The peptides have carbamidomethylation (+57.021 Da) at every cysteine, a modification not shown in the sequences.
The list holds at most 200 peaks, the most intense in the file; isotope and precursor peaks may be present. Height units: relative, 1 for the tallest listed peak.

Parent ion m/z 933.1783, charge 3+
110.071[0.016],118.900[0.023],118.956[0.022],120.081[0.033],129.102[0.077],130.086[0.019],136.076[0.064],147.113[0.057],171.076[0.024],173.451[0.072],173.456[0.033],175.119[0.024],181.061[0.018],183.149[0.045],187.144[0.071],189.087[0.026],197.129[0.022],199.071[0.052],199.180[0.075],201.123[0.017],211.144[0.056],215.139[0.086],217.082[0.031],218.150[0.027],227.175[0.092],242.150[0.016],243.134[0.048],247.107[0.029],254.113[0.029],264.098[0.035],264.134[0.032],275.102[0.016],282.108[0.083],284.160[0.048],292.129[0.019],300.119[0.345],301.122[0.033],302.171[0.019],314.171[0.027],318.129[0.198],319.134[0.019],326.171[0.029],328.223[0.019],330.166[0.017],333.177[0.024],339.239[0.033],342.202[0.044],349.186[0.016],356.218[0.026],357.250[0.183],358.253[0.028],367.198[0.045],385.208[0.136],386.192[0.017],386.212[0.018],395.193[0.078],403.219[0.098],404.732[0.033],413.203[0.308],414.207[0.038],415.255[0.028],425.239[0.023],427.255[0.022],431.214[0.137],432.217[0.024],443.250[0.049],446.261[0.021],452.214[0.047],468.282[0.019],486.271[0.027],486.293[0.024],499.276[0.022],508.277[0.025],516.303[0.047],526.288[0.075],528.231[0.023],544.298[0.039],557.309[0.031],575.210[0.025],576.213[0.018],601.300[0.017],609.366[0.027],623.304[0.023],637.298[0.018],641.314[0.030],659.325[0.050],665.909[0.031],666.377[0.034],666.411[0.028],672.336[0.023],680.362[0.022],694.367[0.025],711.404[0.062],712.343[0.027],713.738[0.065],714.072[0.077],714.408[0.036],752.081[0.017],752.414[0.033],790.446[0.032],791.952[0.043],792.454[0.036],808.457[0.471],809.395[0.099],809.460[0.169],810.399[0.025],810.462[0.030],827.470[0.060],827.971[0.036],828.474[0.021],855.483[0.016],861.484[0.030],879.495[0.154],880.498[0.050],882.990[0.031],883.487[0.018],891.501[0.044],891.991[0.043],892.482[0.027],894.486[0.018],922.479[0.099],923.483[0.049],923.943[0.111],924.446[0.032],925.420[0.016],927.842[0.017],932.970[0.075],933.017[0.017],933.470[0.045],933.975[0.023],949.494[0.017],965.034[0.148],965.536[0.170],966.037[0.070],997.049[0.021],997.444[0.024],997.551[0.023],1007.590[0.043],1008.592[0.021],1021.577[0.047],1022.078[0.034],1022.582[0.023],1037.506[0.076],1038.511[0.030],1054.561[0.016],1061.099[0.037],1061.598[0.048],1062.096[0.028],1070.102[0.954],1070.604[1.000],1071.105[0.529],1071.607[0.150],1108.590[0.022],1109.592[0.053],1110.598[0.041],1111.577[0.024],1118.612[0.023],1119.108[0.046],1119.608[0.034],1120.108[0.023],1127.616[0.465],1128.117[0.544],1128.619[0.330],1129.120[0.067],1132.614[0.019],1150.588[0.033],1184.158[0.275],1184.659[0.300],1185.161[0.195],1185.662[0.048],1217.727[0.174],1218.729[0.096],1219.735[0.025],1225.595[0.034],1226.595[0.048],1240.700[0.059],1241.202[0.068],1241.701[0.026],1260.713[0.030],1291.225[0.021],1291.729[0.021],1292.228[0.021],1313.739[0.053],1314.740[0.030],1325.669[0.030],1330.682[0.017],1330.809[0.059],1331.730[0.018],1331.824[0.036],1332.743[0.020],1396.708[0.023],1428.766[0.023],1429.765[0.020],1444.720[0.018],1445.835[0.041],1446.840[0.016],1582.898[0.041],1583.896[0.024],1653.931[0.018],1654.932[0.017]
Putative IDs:
1. ESTLLDPIFQAHDLPLKAPPGAEPLK: 99%
Molecular formula: C129H205N31O38
Mass error: +2.5 ppm
Share of listed intensity explained: 78%
Source protein: Methyltransferase domain-containing protein (SMUL_0096, A0AA86AIX1)
Organism: Sulfurospirillum multivorans
Peak annotations: 147.113 = y1; 357.250 = y3; 486.293 = y4; 711.404 = y7; 808.457 = y8; 404.732 = y8++; 879.495 = y9; 1007.590 = y10; 1217.727 = y12; 609.366 = y12++; 1330.809 = y13; 665.909 = y13++; 1445.835 = y14; 1582.898 = y15; 791.952 = y15++; 1653.931 = y16; 827.470 = y16++; 891.501 = y17++; 965.034 = y18++; 1021.577 = y19++; 1070.102 = y20++; 1127.616 = y21++; 1184.158 = y22++; 1240.700 = y23++; 1291.225 = y24++; 217.082 = b2; 318.129 = b3; 431.214 = b4; 544.298 = b5; 659.325 = b6; 129.102 = y1-H2O; 130.086 = y1-NH3; 339.239 = y3-H2O; 468.282 = y4-H2O; 790.446 = y8-H2O; 861.484 = y9-H2O; 882.990 = y17-NH3++; 1061.099 = y20-H2O++; 1118.612 = y21-H2O++; 1119.108 = y21-NH3++; 199.071 = b2-H2O; 300.119 = b3-H2O; 413.203 = b4-H2O; 526.288 = b5-H2O; 641.314 = b6-H2O; 189.087 = a2; 403.219 = a4; 516.303 = a5; 183.149 = int(PI-CO); 187.144 = int(TL-CO); 197.129 = int(TL-H2O); 199.180 = int(LL-CO); 211.144 = int(PI); 215.139 = int(TL); 227.175 = int(LL); 284.160 = int(STL-H2O); 302.171 = int(STL); 326.171 = int(LDP); 328.223 = int(TLL); 342.202 = int(LLD); 415.255 = int(STLL); 443.250 = int(TLLD); 452.214 = int(PPGAE); 486.271 = int(PIFQ); 557.309 = int(PIFQA); 694.367 = int(PIFQAH); 110.071 = imm(H); 120.081 = imm(F); 301.122 = b3-H2O isotope; 319.134 = b3 isotope; 358.253 = y3 isotope; 414.207 = b4-H2O isotope; 432.217 = b4 isotope; 666.411 = y13++ isotope; 792.454 = y15++ isotope; 809.460 = y8 isotope; 810.462 = y8 2nd isotope; 827.971 = y16++ isotope; 828.474 = y16++ 2nd isotope; 880.498 = y9 isotope; 883.487 = y17-NH3++ isotope; 965.536 = y18++ isotope; 966.037 = y18++ 2nd isotope; 1008.592 = y10 isotope; 1022.078 = y19++ isotope; 1022.582 = y19++ 2nd isotope; 1061.598 = y20-H2O++ isotope; 1062.096 = y20-H2O++ 2nd isotope; 1070.604 = y20++ isotope; 1071.105 = y20++ 2nd isotope; 1071.607 = y20++ 3rd isotope; 1119.608 = y21-NH3++ isotope; 1120.108 = y21-NH3++ 2nd isotope; 1128.117 = y21++ isotope; 1128.619 = y21++ 2nd isotope; 1129.120 = y21++ 3rd isotope; 1184.659 = y22++ isotope; 1185.161 = y22++ 2nd isotope; 1185.662 = y22++ 3rd isotope; 1218.729 = y12 isotope; 1219.735 = y12 2nd isotope; 1241.202 = y23++ isotope; 1241.701 = y23++ 2nd isotope; 1291.729 = y24++ isotope; 1292.228 = y24++ 2nd isotope; 1331.824 = y13 isotope; 1446.840 = y14 isotope; 1583.896 = y15 isotope; 1654.932 = y16 isotope

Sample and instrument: The study's record names Sulfurospirillum multivorans and Sulfurospirillum cavolei NBRC 109482. The sample: material: cells; extract: crude extract, short SDS gel cleanup. The enzyme used for digestion was trypsin. Spectra were acquired by HCD fragmentation; the instrument was Orbitrap Fusion.